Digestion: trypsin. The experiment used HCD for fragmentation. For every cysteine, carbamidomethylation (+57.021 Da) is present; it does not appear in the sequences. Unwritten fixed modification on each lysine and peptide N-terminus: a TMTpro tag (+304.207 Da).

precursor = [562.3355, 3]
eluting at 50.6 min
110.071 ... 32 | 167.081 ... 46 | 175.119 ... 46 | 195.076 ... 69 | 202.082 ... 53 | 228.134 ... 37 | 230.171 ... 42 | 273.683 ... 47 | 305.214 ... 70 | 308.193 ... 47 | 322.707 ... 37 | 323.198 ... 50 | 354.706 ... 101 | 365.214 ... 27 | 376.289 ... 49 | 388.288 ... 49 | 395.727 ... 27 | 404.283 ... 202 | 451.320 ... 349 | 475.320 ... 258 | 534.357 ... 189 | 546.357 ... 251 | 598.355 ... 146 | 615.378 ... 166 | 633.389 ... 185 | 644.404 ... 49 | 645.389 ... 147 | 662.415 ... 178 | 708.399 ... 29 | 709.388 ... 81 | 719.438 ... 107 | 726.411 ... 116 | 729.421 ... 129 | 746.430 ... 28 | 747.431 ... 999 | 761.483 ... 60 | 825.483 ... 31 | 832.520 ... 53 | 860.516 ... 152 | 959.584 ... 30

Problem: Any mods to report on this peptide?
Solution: Yes. Present: oxidation on M9.

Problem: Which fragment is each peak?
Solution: 451.320 (y1 +K), 598.355 (y2 +M(+15.99)), 726.411 (y3 +Q), 825.483 (y4 +V), 404.283 (b1 +V), 475.320 (b2 +A), 546.357 (b3 +A), 633.389 (b4 +S), 747.431 (b5 +N), 860.516 (b6 +I), 959.584 (b7 +V), 534.357 (y2-CH4SO), 662.415 (y3-CH4SO), 708.399 (y3-H2O), 709.388 (y3-NH3), 761.483 (y4-CH4SO), 615.378 (b4-H2O), 729.421 (b5-H2O), 376.289 (a1), 719.438 (a5), 832.520 (a6), 202.082 (int SN), 228.134 (int NI), 305.214 (intact tag)

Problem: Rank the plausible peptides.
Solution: VAASNIVQM(+15.99)K - 99%

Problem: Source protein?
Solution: Proteasome subunit beta type-2 (PSMB2, P49721), residues 20 to 29.

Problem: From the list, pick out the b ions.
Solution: b1, b2, b3, b4, b5, b6 and b7.

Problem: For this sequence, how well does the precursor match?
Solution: The m/z should be 562.3352 in theory, so the error is +0.5 ppm.

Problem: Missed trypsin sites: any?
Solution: Missed cleavages: none.